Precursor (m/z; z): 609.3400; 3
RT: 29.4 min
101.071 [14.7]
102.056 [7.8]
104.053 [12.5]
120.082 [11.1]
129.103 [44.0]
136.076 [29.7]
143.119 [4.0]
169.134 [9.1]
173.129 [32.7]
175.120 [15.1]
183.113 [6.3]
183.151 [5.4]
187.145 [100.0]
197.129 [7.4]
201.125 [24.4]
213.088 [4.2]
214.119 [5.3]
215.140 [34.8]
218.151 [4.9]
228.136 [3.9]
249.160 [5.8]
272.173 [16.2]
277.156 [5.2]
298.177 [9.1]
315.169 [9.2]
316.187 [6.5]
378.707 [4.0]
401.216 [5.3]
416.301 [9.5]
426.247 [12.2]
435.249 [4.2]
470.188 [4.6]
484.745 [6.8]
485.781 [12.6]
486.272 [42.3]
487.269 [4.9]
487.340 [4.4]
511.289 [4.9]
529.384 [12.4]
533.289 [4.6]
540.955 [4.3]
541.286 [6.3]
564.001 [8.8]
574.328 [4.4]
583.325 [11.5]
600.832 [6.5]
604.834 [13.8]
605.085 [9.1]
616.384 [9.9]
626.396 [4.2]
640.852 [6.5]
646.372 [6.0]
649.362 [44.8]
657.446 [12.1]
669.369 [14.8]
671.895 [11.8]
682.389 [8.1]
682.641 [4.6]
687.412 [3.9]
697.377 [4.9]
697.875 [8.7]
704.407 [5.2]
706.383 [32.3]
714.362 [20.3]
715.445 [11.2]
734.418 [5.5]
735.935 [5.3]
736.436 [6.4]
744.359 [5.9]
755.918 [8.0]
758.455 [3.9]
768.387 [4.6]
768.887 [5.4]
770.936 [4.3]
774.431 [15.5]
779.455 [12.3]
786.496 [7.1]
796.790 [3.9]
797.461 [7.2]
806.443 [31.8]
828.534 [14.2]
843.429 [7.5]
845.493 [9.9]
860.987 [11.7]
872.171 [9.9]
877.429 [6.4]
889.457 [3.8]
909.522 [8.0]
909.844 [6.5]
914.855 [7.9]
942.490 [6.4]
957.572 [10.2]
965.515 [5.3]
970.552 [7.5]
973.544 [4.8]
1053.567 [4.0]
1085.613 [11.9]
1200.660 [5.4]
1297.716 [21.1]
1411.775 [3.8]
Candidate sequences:
* TLTVNPDQELVERLKA (0.99)
Formula: C79H136N22O27; Monoisotopic mass: 1824.9945 Da; Precursor mass error: +2.0 ppm; Matched intensity: 40%; Protein: Rqc2 homolog RqcH (rqcH, A0A1M6BR34); Location: 570-585; Order taken from the database: T1-L2, D7-Q8, R13-L14, K15-A16
Ion assignments: {"a2": 187.145, "y11^2": 649.362, "b2": 215.140, "y12^2": 706.383, "y14^2": 806.443, "y2-17": 201.125, "y11": 1297.716, "Imm-Q": 101.071, "y7": 828.534, "y6": 715.445, "y8": 957.572, "y5": 616.384, "internal-TVN": 315.169, "b3-18": 298.177, "y12-17^2": 697.875, "y13^2": 755.918, "Imm-E": 102.056, "b2-18": 197.129, "y10^2": 600.832, "y11-17^2": 640.852, "b3": 316.187, "y10": 1200.660, "y2": 218.151, "b5-18": 511.289, "y12-18^2": 697.377, "internal-PDQE": 470.188, "y4": 487.340, "y12": 1411.775}

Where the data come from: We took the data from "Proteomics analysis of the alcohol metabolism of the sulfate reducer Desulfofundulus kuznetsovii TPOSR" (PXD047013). Sample from Desulfofundulus sp. TPOSR. Recorded for this sample: strain: TPOSR (DSM 110707); genome: GCF_011393055.1; material: cells; treatment: lactate (20 mM) as electron donor; time: mid-exponential phase. Digested with trypsin. Mass spectrometer: Orbitrap Exploris 480. Fragmentation method: HCD.